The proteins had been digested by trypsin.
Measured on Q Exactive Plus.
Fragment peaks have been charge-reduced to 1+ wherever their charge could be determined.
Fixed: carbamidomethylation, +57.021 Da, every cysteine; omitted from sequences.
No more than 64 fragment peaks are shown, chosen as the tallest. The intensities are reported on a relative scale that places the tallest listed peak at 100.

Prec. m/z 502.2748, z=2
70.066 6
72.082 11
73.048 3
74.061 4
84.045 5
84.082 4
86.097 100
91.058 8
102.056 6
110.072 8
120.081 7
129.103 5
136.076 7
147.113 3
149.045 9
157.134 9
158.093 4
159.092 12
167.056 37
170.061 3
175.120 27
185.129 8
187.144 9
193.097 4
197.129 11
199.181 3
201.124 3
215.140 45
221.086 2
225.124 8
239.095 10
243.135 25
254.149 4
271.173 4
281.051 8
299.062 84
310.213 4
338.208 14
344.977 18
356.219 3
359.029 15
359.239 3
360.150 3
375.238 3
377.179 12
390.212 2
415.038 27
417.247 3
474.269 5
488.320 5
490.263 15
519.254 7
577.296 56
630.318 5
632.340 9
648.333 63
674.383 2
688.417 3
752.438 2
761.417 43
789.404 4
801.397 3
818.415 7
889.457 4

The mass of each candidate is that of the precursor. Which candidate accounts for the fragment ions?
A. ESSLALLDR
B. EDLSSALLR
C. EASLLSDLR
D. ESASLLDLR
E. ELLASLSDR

E fits best. Matched b and y ion counts: 1 for A, 1 for B, 2 for C, 1 for D and 8 for E.

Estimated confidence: very strong
Peak labels:
84.045 imm E-H2O
86.097 imm L/I
102.056 a_1
157.134 int. LA-CO
158.093 y_1-NH3
175.120 y_1
185.129 int. LA
201.124 int. SL
215.140 a_2
225.124 b_2-H2O
243.135 b_2
338.208 b_3-H2O
356.219 b_3
360.150 y_3-NH3
377.179 y_3
490.263 y_4
577.296 y_5
630.318 y_6-H2O
648.333 y_6
761.417 y_7